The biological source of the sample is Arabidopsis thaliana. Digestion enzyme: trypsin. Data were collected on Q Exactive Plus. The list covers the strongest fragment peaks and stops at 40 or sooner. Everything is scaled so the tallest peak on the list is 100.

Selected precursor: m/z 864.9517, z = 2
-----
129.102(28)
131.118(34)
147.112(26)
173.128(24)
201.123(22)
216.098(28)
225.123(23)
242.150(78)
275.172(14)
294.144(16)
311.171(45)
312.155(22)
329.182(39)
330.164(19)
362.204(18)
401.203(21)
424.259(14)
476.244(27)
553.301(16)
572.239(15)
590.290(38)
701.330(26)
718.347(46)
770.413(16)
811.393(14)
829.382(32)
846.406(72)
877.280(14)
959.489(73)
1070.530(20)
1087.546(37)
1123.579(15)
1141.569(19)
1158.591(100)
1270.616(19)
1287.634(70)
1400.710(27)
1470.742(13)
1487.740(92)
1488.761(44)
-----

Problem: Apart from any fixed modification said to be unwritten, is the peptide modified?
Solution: No, there is none to report.

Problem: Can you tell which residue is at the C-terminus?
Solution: Lysine, K.

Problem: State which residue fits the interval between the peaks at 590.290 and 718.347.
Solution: A gap of 128.057 fits glutamine (Q), residue mass 128.059.

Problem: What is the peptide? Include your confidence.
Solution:
* LQSLEAQLQQNNSQK (almost certain)

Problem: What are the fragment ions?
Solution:
| m/z | ion |
|---|---|
| 129.102 | y1-H2O |
| 147.112 | y1 |
| 173.128 | internal SL-CO |
| 201.123 | internal SL |
| 216.098 | internal QS |
| 225.123 | b2-NH3 |
| 242.150 | b2 |
| 275.172 | y2 |
| 311.171 | b3-H2O |
| 312.155 | b3-NH3 |
| 329.182 | b3 |
| 330.164 | internal SLE |
| 362.204 | y3 |
| 401.203 | internal SLEA |
| 424.259 | b4-H2O |
| 476.244 | y4 |
| 553.301 | b5-H2O |
| 590.290 | y5 |
| 718.347 | y6 |
| 829.382 | y7-NH3 |
| 846.406 | y7 |
| 959.489 | y8 |
| 1070.530 | y9-NH3 |
| 1087.546 | y9 |
| 1141.569 | y10-NH3 |
| 1158.591 | y10 |
| 1287.634 | y11 |
| 1400.710 | y12 |
| 1487.740 | y13 |